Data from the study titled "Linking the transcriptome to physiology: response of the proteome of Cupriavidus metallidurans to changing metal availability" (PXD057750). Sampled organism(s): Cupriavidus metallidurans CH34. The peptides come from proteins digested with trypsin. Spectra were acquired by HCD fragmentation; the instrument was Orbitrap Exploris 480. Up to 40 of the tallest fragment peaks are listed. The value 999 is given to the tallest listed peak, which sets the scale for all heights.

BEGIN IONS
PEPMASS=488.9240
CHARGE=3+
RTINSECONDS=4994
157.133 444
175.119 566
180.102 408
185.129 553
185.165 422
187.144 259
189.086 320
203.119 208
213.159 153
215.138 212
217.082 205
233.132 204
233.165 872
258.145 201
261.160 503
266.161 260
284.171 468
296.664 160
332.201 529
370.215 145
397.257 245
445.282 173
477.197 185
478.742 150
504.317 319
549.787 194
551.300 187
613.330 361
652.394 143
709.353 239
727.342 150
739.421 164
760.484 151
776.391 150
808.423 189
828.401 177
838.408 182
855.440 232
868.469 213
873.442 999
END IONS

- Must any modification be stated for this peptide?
  Yes. The peptide carries the following: oxidation on M5.

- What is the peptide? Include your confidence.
  FLALM(ox)PYTDLHK
Probability correct: 0.99
Runners-up: none

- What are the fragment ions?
  a2+ 233.17
b2+ 261.16
y2-H2O+ 266.16
y2+ 284.17
b3+ 332.20
y3+ 397.26
b4+ 445.28
internal-PYTD 477.20
y5+ 613.33
internal-PYTDLH 727.34
y6+ 776.39
y7-H2O+ 855.44
y7+ 873.44

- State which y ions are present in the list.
  y2, y3, y5, y6 and y7.

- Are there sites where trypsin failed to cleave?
  The peptide contains none.

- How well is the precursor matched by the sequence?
  The error is +1.3 ppm relative to the theoretical m/z of 488.9234.